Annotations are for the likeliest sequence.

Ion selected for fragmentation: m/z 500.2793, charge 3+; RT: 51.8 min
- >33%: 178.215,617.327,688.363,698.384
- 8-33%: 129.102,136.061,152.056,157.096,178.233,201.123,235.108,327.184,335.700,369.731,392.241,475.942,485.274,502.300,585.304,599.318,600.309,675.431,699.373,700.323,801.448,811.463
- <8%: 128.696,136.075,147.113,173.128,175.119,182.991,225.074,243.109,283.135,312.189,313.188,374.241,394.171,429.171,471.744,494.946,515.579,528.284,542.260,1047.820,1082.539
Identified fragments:
mz,ion
688.363,y6
698.384,b6
617.327,y5
129.102,a2
801.448,y7
599.318,y5-H2O
585.304,b5
485.274,y4-NH3
502.300,y4
157.096,b2
811.463,b7
374.241,y3
429.171,int(ADQN)
147.113,y1
243.109,int(QN)
Best match: VGGK(+114.04)ELLADQNLK
Certainty: very high, 99%
Mods: a diglycine remnant of ubiquitin on K4 | Elemental formula: C64H111N19O22 | Error: +0.6 ppm | Intensity explained: 49% | Protein: Ribosomal RNA processing protein 1 homolog B (RRP1B, Q14684) | Protein positions: 179-191 | Taxon: Homo sapiens

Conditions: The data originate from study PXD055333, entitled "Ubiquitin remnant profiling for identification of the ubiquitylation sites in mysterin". The biological material was derived from Homo sapiens. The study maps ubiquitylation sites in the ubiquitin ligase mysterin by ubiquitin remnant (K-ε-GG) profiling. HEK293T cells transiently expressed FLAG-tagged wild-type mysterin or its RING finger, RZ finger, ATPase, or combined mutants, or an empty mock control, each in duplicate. Recorded for this sample: strain: HEK293T; material: cells; genotype: mysterin wild type overexpression; extract: K-ε-GG ubiquitin remnant peptide enrichment. The peptides result from digestion with trypsin. Data were collected with HCD fragmentation on Orbitrap Fusion Lumos.